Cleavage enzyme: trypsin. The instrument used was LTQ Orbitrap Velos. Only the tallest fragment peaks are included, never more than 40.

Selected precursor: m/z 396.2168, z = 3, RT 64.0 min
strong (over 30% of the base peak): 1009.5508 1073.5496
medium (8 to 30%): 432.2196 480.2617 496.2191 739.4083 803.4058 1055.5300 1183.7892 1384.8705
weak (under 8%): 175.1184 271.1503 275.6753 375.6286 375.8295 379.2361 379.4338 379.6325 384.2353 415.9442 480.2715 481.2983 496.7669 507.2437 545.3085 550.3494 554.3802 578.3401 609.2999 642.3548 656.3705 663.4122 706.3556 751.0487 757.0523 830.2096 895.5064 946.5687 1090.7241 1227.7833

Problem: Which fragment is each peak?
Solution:
y1 175.1184
y4 496.2191
y5 609.2999
y6 706.3556
y7 803.4058
y8(2+) 480.2617
y9 1073.5496
b3 384.2353
b5 578.3401
y4-CH4SO 432.2196
y6-CH4SO 642.3548
y7-CH4SO 739.4083
y8-CH4SO 895.5064
y9-CH4SO 1009.5508
y9-H2O 1055.5300
a5 550.3494

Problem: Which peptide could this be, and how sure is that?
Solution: INRPPISM[Oxidation]SR
Estimated confidence: near certain, 99%
Alternative assignments: none in contention

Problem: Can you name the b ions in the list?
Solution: b3 and b5.